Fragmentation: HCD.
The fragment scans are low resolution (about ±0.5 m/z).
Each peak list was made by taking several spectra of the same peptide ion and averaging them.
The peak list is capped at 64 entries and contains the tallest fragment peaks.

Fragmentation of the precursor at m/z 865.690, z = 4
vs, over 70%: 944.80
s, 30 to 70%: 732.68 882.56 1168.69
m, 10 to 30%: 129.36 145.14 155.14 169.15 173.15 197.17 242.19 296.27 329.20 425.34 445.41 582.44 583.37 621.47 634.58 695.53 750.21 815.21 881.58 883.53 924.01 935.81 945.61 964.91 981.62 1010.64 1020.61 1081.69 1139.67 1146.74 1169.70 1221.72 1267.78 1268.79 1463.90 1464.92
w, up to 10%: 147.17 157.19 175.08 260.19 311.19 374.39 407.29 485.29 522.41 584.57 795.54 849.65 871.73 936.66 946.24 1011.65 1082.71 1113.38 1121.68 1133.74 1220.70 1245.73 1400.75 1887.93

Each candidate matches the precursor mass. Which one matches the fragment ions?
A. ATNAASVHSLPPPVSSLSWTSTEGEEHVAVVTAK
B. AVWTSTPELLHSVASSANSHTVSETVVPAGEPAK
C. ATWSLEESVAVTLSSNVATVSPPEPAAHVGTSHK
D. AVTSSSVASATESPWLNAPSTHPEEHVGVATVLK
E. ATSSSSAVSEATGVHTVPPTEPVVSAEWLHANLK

The peptide is ATSSSSAVSEATGVHTVPPTEPVVSAEWLHANLK (E).

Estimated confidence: 0.99
Labelled peaks:
145.14: a2
147.17: y1
155.14: b2-H2O
173.15: b2
242.19: b3-H2O or y2-H2O
260.19: b3
329.20: b4-H2O
374.39: y3
445.41: y4
582.44: y5
583.37: y5 iso1
634.58: y11++
695.53: y6
732.68: y13++
881.58: y7
924.01: y26+++
935.81: y17-H2O++
944.80: y17++
1010.64: y8
1011.65: y8 iso1
1081.69: y9
1082.71: y9 iso1
1113.38: y20++
1146.74: b24++
1168.69: y10
1169.70: y10 iso1
1267.78: y11
1268.79: y11 iso1
1463.90: y13
1464.92: y13 iso1